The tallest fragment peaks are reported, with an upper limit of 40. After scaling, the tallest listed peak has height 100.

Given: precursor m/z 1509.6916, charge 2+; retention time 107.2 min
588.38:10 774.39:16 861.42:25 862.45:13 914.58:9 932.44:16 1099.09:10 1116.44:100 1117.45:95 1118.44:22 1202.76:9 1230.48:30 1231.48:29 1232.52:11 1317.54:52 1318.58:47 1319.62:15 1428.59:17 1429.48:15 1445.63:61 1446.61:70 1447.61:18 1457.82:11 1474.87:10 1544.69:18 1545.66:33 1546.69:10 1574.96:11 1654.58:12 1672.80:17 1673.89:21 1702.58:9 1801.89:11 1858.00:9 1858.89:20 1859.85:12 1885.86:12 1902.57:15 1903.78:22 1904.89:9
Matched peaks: 588.38 = y_4, 774.39 = y_5, 861.42 = y_6, 932.44 = y_7, 1116.44 = y_9, 1230.48 = y_10, 1317.54 = y_11, 1445.63 = y_12, 1544.69 = y_13, 1672.80 = y_14, 1858.00 = y_16, 1202.76 = y_20^2, 914.58 = b_9, 1428.59 = y_12-NH3, 1885.86 = b_18-NH3, 862.45 = y_6 13C, 1231.48 = y_10 13C, 1318.58 = y_11 13C, 1429.48 = y_12-NH3 13C
Peptide: VSAGNSVLWSC(+57.02)GQQVQSNPSASWSYYR
Estimated confidence: very strong
Modifications: carbamidomethylation on C11 | Error: -1.3 ppm | Bonds covered: 13 of 26 | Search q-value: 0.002 | From protein: Interference hedgehog (ihog, Q9VM64) | Observed mass: 3017.369 Da | Order not shown by the fragments: V1-V7, L8-W9, S10-C11, G12-Q13, P19-S20, S24-R27

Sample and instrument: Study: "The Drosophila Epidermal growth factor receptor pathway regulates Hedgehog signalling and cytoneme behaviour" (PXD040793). Source species: Drosophila melanogaster. Conditions of this sample: material: whole larvae; genotype: act-Gal4, Gal80ts > UAS-Ihog-RFP; treatment: RFP-Trap pull-down of Ihog-RFP; time: 18 h transgene expression; extract: RFP-Trap immunoprecipitate. The peptides come from proteins digested with trypsin. Tandem mass spectra were obtained on LTQ Orbitrap Velos by means of CID fragmentation. Expect fragment mass errors of up to 0.5 m/z.